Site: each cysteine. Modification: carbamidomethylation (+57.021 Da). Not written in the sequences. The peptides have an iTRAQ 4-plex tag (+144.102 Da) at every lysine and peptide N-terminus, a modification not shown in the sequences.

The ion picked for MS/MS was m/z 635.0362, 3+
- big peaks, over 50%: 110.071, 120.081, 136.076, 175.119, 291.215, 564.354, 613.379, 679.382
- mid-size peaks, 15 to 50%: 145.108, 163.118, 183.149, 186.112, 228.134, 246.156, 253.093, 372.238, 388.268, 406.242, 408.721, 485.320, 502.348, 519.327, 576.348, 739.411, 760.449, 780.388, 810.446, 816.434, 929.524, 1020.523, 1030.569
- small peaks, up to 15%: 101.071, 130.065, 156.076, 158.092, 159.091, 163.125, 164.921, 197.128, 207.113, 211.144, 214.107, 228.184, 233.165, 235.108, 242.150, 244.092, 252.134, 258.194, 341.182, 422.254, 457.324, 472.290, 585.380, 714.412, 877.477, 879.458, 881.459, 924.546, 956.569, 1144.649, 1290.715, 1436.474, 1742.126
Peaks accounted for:
m/z 175.119: y(1) +R
m/z 564.354: y(4) +YLL
m/z 679.382: y(5) +D
m/z 816.434: y(6) +H
m/z 408.721: y(6)(2+)
m/z 929.524: y(7) +L
m/z 1030.569: y(8) +T
m/z 1290.715: y(10) +FL
m/z 258.194: b(1) +L
m/z 372.238: b(2) +N
m/z 485.320: b(3) +L
m/z 613.379: b(4) +Q
m/z 760.449: b(5) +F
m/z 158.092: y(1)-17
m/z 956.569: b(7)-18
m/z 457.324: a(3)
m/z 228.134: NL internal
m/z 242.150: LQ internal
m/z 253.093: HD internal
m/z 101.071: immonium Q
m/z 110.071: immonium H
m/z 120.081: immonium F
m/z 136.076: immonium Y
m/z 145.108: whole tag
Shortlist:
* LNLQFLTLHDYLLR (high)
Calculated mass: 1902.0849 Da | Mass error: +1.0 ppm | Bond coverage: 11 of 13 | Protein match: RNA helicase aquarius (Aqr, Q8CFQ3) | Residues the ladder does not order: Y11-L13

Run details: Biological source: Mus musculus. Proteins were subjected to digestion with trypsin. Data acquired on Q Exactive.